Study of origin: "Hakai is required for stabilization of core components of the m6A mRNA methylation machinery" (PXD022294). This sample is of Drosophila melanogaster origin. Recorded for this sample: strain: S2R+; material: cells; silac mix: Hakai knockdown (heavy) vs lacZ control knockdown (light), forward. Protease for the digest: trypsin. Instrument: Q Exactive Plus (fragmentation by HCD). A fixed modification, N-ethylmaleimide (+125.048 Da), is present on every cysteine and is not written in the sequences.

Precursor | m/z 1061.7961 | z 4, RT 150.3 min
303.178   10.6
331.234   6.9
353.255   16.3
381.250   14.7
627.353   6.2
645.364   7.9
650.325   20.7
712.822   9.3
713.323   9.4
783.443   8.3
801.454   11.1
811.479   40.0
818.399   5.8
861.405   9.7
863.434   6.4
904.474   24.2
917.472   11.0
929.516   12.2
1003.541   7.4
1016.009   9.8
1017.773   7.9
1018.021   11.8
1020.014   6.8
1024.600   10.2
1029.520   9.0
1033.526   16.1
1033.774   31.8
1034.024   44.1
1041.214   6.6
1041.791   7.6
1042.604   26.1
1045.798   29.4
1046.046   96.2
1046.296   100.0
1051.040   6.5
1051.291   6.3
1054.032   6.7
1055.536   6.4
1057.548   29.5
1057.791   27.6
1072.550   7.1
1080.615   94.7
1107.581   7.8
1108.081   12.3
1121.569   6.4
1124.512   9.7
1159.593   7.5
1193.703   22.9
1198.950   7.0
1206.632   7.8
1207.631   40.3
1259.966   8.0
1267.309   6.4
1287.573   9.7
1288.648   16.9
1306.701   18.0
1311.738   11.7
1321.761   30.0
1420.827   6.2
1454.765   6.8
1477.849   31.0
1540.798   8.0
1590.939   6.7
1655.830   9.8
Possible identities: {"LPGISETAM(ox)IFAGVDVTREPIPVLPTVHYNM(ox)GGVPTNYR": "good, 90%"}
Precursor mass error: +2.5 ppm | Explained intensity: 49% | Cleavages seen: 11 of 38 | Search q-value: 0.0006 | Taxon: Drosophila melanogaster | Measured neutral mass: 4243.155 Da
Ion assignments:
a4 353.255
b4 381.250
y5 650.325
y12^2+ 712.822
y12^2+ 13C 713.323
y15^2+ 861.405
y8 863.434
y18^2+ 1016.009
b10 1029.520
y38^4+ 1033.526
y38^4+ 13C 1033.774
y38^4+ 13C2 1034.024
precursor-CH4SO^4+ 1045.798
precursor-CH4SO^4+ 13C 1046.046
precursor-CH4SO^4+ 13C2 1046.296
b20^2+ 1051.040
precursor-NH3^4+ 1057.548
precursor-NH3^4+ 13C 1057.791
y19^2+ 1072.550
b21^2+ 1107.581
b21^2+ 13C 1108.081
y10 1124.512
b34^3+ 1198.950
y11 1287.573
y35^3+ 1288.648